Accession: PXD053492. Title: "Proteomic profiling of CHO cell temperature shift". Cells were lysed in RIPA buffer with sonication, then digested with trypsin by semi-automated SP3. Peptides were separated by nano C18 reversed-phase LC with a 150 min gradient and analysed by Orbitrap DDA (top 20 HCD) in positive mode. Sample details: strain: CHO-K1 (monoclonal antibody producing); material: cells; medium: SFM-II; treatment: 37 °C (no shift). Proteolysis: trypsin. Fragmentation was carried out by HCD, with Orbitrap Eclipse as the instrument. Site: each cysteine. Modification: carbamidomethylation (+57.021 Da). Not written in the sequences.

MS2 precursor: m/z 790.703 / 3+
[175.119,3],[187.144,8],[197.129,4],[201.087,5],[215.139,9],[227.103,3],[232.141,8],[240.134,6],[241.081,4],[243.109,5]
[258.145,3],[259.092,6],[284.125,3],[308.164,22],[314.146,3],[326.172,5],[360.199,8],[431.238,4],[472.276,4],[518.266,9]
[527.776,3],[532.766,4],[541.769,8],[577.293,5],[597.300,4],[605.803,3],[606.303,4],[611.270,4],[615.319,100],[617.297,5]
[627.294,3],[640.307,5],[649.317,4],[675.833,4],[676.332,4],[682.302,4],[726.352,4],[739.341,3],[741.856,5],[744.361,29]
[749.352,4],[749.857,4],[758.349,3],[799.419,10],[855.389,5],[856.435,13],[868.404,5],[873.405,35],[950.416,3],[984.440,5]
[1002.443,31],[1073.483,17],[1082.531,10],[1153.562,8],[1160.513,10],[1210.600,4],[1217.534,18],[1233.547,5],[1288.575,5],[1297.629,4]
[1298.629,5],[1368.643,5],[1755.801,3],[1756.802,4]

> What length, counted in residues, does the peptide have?
23 amino acid residues.

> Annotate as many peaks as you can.
175.119: y1 +R, 232.141: y2 +G, 360.199: y3 +Q, 431.238: y4 +A, 518.266: y5 +S, 615.319: y6 +P, 308.164: y6^2+, 744.361: y7 +E, 873.405: y8 +E, 1002.443: y9 +E, 1073.483: y10 +A, 1160.513: y11 +S, 1217.534: y12 +G, 1288.575: y13 +A, 215.139: b2 +LT, 472.276: b4 +EK, 799.419: b7 +PTE, 856.435: b8 +G, 1082.531: b10 +PE, 541.769: b10^2+, 1153.562: b11 +A, 577.293: b11^2+, 1210.600: b12 +G, 605.803: b12^2+, 1297.629: b13 +S, 649.317: b13^2+, 1368.643: b14 +A, 749.352: b15^2+ +E, 1755.801: b17 +EE, 597.300: y6-18, 726.352: y7-18, 855.389: y8-18, 984.440: y9-18, 197.129: b2-18, 326.172: b3-18, 532.766: b10-18^2+, 640.307: b13-18^2+, 675.833: b14-18^2+, 676.332: b14-17^2+, 187.144: a2, 201.087: EA internal, 227.103: PE internal, 240.134: EK-18 internal, 241.081: EE-18 internal, 258.145: EK internal, 259.092: EE internal, 284.125: EGP internal, 611.270: PTEGPE internal, 606.303: b12^2+ M+1, 749.857: b15^2+ M+1, 1298.629: b13 M+1, 1756.802: b17 M+1

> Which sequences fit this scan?
LTEKPTEGPEAGSAEEEPSAQGR
Confidence: near certain

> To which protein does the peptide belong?
non-specific serine/threonine protein kinase (Slk, A0A8C2M6Q7), residues 583 to 605 (not unique: other genes encoding it, 1).

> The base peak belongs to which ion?
The peak at m/z 615.319 is assigned to y6, which represents the last 6 residues (PSAQGR), charge 1+.

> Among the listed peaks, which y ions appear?
y1, y2, y3, y4, y5, y6, y7, y8, y9, y10, y11, y12 and y13.